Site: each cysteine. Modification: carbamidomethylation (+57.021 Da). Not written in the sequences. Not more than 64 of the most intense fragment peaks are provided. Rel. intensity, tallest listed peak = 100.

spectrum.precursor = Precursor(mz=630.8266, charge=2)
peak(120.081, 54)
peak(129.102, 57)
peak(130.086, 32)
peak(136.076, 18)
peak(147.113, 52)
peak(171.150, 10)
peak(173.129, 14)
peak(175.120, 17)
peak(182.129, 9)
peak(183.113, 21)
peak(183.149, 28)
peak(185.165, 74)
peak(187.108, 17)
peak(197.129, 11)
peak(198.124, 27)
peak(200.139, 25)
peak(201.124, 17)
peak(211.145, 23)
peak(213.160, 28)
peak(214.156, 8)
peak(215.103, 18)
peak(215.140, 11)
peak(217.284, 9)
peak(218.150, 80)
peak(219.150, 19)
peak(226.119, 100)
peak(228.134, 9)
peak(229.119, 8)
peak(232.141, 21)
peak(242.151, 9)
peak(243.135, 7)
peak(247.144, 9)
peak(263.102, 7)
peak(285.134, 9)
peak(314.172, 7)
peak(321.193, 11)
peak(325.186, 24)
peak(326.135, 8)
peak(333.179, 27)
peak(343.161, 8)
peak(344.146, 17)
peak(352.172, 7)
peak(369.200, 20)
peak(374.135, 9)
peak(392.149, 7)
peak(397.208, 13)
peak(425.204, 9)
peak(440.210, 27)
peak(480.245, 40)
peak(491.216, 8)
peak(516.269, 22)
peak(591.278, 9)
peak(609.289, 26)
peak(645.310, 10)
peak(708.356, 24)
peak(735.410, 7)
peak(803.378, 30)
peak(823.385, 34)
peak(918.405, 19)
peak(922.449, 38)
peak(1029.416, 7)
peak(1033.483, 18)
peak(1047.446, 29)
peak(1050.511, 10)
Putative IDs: {"LPQVDVEFDAK": 0.99}
Chemical formula: C57H89N13O19
Monoisotopic mass: 1259.6398 Da
Precursor mass error: -0.9 ppm
Intensity explained: 49%
Cleavages seen: 9 of 10
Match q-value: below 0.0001
Organism: Proteus mirabilis
Observed mass: 1259.639 Da
Labelled peaks: 120.08 = imm F, 129.10 = y1-H2O, 130.09 = y1-NH3, 147.11 = y1, 183.15 = a2, 200.14 = y2-H2O, 201.12 = y2-NH3, 211.15 = b2, 218.15 = y2, 314.17 = VDV internal, 321.19 = b3-H2O, 325.19 = PQV internal, 326.14 = DVE-H2O internal, 333.18 = y3, 343.16 = QVD internal, 344.15 = DVE internal, 480.25 = y4, 491.22 = DVEF internal, 591.28 = y5-H2O, 609.29 = y5, 708.36 = y6, 823.39 = y7, 922.45 = y8, 1033.48 = y9-NH3, 1050.51 = y9

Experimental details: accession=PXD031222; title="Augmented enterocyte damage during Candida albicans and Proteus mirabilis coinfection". Organisms in this study: Candida albicans and Proteus mirabilis HI4320. Conditions of this sample: strain: HI4320; medium: KBM cell culture medium; treatment: none (unconditioned medium); time: 5 h. The proteins were cleaved with trypsin. Instrument for these spectra: Q Exactive HF.